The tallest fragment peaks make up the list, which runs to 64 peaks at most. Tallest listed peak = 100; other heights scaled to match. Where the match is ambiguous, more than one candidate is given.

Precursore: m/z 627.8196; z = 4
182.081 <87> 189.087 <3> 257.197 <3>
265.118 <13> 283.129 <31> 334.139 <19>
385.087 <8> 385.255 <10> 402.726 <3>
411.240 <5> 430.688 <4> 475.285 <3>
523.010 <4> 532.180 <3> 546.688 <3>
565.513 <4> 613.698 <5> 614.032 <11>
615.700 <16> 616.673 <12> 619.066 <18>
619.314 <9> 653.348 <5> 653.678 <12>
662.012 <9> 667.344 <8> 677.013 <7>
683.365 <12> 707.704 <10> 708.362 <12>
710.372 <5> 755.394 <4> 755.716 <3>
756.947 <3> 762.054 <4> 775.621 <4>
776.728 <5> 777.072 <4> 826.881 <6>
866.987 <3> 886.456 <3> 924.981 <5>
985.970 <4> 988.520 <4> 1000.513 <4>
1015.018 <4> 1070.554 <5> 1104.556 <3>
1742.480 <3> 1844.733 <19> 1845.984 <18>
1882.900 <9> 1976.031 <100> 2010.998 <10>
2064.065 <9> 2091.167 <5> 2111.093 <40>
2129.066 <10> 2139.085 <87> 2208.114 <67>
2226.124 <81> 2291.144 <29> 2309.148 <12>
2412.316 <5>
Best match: KKGQHNKKFKSKEYDEYSTY [0.90]
PTMs: none
Formula: C113H170N30O35
Mass error: +1.9 ppm
Explained intensity: 58%
Taxon: Homo sapiens
Observed mass: 2507.249 Da
Stretches of unproven order: G3-K7, F9-E16
Fragment matches: 182.081 -> y1, 283.129 -> y2, 257.197 -> b2, 411.240 -> b7^2+, 475.285 -> b8^2+, 1976.031 -> b16, 988.520 -> b16^2+, 2139.085 -> b17, 2226.124 -> b18, 265.118 -> y2-H2O, 402.726 -> b7-NH3^2+, 2208.114 -> b18-H2O, 1104.556 -> b18-H2O^2+, 2309.148 -> b19-H2O, 2111.093 -> a17, 189.087 -> internal ST

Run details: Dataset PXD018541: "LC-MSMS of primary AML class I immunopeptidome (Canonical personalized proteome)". Derived from Homo sapiens. Recorded for this sample: material: leukemic blasts; clinical group: acute myeloid leukemia; extract: MHC class I peptides. Take into account that no protease digestion was applied to these peptides. MS used: Q Exactive HF.